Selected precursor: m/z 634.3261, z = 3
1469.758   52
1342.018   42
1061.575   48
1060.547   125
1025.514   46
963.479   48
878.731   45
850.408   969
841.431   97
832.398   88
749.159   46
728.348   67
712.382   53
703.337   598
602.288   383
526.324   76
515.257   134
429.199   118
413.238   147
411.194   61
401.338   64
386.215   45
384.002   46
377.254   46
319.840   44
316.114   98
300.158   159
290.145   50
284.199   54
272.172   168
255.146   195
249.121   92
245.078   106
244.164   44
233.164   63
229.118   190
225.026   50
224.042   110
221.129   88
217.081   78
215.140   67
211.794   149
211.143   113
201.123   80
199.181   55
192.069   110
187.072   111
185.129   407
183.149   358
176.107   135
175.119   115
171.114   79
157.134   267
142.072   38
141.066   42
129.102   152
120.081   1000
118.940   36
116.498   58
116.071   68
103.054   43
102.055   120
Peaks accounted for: nothing assigned
Leading candidate: unidentified
Observed mass: 1899.956 Da

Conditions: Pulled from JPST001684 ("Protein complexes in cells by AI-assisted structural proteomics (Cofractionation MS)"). The biological source of the sample is Bacillus subtilis subsp. subtilis str. 168. Recorded for this sample: strain: 168. Cleaved with trypsin. The spectra were recorded on Q Exactive.